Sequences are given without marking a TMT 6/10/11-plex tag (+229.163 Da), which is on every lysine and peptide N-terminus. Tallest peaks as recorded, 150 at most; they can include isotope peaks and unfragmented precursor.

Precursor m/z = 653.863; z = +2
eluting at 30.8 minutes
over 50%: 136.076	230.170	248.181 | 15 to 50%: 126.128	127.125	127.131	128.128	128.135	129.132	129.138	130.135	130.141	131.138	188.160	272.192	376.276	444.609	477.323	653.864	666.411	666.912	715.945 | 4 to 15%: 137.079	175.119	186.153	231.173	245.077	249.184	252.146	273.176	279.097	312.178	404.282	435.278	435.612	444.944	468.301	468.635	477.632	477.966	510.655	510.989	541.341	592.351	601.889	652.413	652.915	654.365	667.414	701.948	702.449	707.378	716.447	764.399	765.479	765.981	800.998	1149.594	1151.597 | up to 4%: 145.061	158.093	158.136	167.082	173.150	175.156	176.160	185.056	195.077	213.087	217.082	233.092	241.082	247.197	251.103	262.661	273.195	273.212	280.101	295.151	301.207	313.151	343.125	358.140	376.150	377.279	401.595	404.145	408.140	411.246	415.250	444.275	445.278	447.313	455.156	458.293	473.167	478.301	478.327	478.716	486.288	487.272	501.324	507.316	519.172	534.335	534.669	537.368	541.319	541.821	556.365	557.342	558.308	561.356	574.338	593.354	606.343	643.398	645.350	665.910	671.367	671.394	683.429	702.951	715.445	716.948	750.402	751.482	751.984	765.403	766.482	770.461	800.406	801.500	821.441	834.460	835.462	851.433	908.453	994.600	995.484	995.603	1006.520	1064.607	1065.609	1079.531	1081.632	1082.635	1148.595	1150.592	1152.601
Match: ANAANEMK
Confidence in the match: 0.90
Modified residues: only the fixed ones
Matched intensity: 38%
Backbone bonds with an ion: 7 of 7
Source protein: ADP-ribosylation factor GTPase activating protein 3, isoform H (ArfGAP3, A8JNX0)
Position in protein: 249-256
Species: Drosophila melanogaster
Peak annotations: 126.128 reporter, 127.125 reporter, 127.131 reporter, 128.128 reporter, 128.135 reporter, 129.132 reporter, 129.138 reporter, 130.135 reporter, 130.141 reporter, 131.138 reporter, 230.170 tag ion, 231.173 tag ion isotope, 273.212 a(1), 301.207 b(1), 376.276 y(1), 377.279 y(1) isotope, 415.250 b(2), 458.293 a(3), 486.288 b(3), 507.316 y(2), 645.350 precursor-NH3^2+, 653.864 precursor^2+, 654.365 precursor^2+ isotope, 671.367 b(5), 750.402 y(4), 800.406 b(6), 821.441 y(5), 1006.520 y(7)

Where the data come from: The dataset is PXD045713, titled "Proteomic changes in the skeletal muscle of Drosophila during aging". Source species: Drosophila melanogaster. Sample conditions: run type: fraction series; strain: w1118; material: thorax (skeletal muscle), male; mixed conditions: age 1 week and 8 weeks; fraction: 12. Digested with trypsin. Recorded with HCD fragmentation (instrument: Orbitrap Fusion).